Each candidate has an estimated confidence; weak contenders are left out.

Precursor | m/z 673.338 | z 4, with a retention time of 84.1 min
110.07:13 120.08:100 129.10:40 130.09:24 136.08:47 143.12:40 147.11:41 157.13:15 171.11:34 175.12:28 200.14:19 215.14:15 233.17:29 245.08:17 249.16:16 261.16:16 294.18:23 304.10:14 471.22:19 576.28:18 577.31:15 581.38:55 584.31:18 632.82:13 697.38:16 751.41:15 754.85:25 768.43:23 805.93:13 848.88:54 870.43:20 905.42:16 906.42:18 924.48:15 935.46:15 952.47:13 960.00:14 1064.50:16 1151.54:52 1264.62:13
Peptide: NLQDIIAILGMDELSEDDKMTVAR
How sure: 0.99
Modified residues: none; Molecular formula: C113H192N30O41S2; Matched intensity: 39%; Bond coverage: 13 of 23; Order not shown by the fragments: N1-D4, G10-M11, D12-E13, D17-K19, M20-A23
Labelled peaks: 175.12 [y1]; 200.14 [a2]; 304.10 [GMD internal]; 471.22 [b4]; 576.28 [y10 2+]; 577.31 [y5]; 584.31 [b5]; 632.82 [y11 2+]; 697.38 [b6]; 751.41 [b7-NH3]; 754.85 [y13 2+]; 768.43 [b7]; 848.88 [y15 2+]; 905.42 [y16 2+]; 935.46 [y8]; 1064.50 [y9]; 1151.54 [y10]; 1264.62 [y11]

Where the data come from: Digestion protease: trypsin. Fragment ions were generated by HCD.